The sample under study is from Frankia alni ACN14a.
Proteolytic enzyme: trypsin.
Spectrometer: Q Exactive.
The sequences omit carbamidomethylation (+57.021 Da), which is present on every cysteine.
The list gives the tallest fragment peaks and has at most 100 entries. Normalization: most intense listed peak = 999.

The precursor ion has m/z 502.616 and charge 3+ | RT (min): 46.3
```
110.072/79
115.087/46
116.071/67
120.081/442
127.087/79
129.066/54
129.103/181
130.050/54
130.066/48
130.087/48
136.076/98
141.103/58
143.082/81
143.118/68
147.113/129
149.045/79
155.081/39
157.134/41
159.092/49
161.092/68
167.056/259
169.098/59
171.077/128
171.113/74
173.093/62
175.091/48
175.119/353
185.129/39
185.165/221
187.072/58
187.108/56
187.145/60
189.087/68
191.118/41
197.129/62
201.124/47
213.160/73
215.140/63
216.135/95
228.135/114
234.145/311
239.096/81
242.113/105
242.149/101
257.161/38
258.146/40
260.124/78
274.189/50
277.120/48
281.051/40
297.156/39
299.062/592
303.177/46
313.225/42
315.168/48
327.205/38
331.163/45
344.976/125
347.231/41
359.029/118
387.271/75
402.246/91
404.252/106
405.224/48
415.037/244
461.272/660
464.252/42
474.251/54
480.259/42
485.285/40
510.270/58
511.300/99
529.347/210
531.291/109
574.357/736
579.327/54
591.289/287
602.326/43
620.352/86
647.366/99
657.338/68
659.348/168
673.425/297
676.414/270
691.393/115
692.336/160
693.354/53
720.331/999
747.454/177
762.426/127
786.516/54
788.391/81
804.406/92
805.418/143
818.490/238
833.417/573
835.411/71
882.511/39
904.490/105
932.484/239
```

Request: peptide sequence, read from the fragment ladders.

Precursor m/z = 502.616, charge = 3+, neutral mass = 1504.826 Da.

The y series goes from the C-terminus, and its starting value is water plus a proton (19.018):
y1 147.113: +128.095 = K
y2 234.145: +87.032 = S
y3 347.231: +113.086 = L/I
y4 404.252: +57.021 = G
y5 461.272: +57.020 = G
y6 574.357: +113.085 = L/I
y7 673.425: +99.068 = V
y8 786.516: +113.091 = L/I
MH+ exceeds the last y ion by 719.32, corresponding to an unassigned stretch

Reading from the N-terminal end, the b series starts at a proton (1.007):
b(n) 405.224: +404.217 = an unassigned stretch
b(n) 591.289: +186.065 = maybe W, or A + D, or E + G; order not shown
b(n) 720.331: +129.042 = E
b(n) 833.417: +113.086 = L/I
b(n) 932.484: +99.067 = V

That gives <gap 404.217><gap 186.065>ELVLGGLSK; these steps do not settle the rest. Each L may be isoleucine.

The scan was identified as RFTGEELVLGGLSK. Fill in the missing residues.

404.217: RFT, 404.217 by calculation
186.065: GE, 186.064 by calculation
The whole peptide comes to 1504.825 Da, against 1504.826 measured.

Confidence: firm
What each peak is: Imm-F = 120.081; y1-H2O = 129.103; y1-NH3 = 130.087; y1 = 147.113; y2-H2O = 216.135; int. LGG = 228.135; y2 = 234.145; int. GLS = 258.146; int. GGLS = 315.168; int. VLGG = 327.205; y3 = 347.231; y4 = 404.252; b3 = 405.224; y5 = 461.272; y6 = 574.357; b5 = 591.289; y7 = 673.425; a6 = 692.336; b6 = 720.331; y8 = 786.516; a7 = 805.418; b7 = 833.417; a8 = 904.490; b8 = 932.484
Likely co-fragmented peptide: AGLAAFQLGR, 2+, precursor 502.29. Ions: b2 = 129.066; y1 = 175.119; b3 = 242.149; b6 = 531.291; y5 = 620.352; b7 = 659.348; y6 = 691.393; y7 = 762.426